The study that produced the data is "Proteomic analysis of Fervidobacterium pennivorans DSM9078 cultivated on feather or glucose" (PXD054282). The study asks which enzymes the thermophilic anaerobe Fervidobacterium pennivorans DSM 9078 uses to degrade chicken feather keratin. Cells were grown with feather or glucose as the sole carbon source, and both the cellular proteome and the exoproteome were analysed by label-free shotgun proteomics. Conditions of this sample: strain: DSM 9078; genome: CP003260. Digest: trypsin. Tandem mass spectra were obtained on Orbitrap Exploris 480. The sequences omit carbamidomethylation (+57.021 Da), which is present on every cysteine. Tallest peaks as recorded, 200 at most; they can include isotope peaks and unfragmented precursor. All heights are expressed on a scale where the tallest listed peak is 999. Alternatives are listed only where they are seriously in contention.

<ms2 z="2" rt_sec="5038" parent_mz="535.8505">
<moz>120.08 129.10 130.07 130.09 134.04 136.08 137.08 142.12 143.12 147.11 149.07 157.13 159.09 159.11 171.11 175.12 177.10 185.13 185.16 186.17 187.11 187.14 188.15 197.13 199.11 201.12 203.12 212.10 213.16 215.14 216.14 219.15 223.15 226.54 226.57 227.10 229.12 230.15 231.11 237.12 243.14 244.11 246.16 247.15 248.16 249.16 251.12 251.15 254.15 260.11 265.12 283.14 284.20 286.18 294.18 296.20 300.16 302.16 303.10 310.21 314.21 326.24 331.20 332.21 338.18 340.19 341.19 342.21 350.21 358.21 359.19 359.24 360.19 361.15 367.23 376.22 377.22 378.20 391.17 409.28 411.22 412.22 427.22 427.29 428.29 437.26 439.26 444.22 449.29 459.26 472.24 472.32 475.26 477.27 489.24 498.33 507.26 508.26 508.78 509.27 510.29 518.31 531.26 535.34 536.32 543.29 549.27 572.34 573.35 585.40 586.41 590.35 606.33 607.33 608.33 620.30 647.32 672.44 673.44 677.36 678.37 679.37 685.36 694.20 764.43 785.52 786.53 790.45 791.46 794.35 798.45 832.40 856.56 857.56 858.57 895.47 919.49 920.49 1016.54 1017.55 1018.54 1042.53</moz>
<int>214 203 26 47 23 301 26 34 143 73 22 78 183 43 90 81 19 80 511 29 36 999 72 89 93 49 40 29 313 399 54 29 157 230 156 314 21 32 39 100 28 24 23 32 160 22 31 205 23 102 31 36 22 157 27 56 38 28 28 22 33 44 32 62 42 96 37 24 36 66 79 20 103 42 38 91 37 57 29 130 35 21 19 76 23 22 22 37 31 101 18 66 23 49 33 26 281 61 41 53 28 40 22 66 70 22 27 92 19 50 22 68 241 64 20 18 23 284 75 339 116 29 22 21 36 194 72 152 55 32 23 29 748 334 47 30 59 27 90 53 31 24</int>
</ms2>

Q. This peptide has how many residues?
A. Number of residues: 10.

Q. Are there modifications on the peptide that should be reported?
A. No, nothing to report.

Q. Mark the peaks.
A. {"175.12": "y1", "246.16": "y2", "359.24": "y3", "472.32": "y4", "585.40": "y5", "672.44": "y6", "785.52": "y7", "856.56": "y8", "215.14": "b2", "286.18": "b3", "342.21": "y3-NH3", "197.13": "b2-H2O", "187.14": "a2", "296.20": "internal LSI-H2O", "314.21": "internal LSI", "427.29": "internal LSII", "188.15": "a2 isotope", "216.14": "b2 isotope", "586.41": "y5 isotope", "673.44": "y6 isotope", "786.53": "y7 isotope", "857.56": "y8 isotope", "858.57": "y8 2nd isotope"}

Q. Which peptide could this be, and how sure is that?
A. TIALSIILAR
Confidence in the match: near certain, 99%

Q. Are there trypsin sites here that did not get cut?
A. Missed cleavages: none.